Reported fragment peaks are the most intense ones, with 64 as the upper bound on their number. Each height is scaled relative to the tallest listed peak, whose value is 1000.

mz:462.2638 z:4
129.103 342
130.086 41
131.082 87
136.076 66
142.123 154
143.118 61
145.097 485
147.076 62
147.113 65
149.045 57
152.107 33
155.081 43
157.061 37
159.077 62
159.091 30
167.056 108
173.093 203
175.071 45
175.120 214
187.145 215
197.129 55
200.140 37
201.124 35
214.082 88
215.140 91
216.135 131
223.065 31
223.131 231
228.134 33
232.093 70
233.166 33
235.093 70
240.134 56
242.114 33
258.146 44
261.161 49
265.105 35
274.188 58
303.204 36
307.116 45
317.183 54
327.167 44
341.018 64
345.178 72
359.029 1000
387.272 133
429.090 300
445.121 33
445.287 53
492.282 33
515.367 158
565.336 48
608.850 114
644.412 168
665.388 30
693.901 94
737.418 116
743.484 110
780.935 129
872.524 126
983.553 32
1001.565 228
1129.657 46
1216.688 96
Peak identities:
y_1 +R	175.120
y_2 +V	274.188
y_3 +L	387.272
y_4 +K	515.367
y_5 +E	644.412
y_6 +V	743.484
y_7 +E	872.524
y_8 +E	1001.565
y_9 +K	1129.657
y_9++	565.336
y_10 +S	1216.688
y_10++	608.850
y_11++ +L	665.388
y_12++ +G	693.901
y_13++ +S	737.418
y_14++ +S	780.935
b_2 +IT	215.140
y_8-H2O	983.553
y_8-H2O++	492.282
b_2-H2O	197.129
a_2	187.145
internal SSG-H2O	214.082
internal SSG	232.093
internal SGL-H2O	240.134
internal SGL	258.146
internal SKE-H2O	327.167
internal SKE	345.178
Peptide call: ITASSGLSKEEVEKLVR (prob. 99%)
Calculated monoisotopic mass: 1845.0207 Da
Cleavages seen: 15 of 16
Protein match: Chaperone protein DnaK (dnaK, A0A0K2GDF1)
Observed mass: 1845.026 Da

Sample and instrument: Organism: Nitrospira moscoviensis. Experimental condition: strain: M-1; genome: NZ_CP011801.1; material: cells; medium: NOB mineral salts medium with nitrite; setting: membrane bioreactor, steady state; extract: membrane protein fraction (DDM solubilised). Proteins were digested with trypsin. The spectra were recorded on Q Exactive.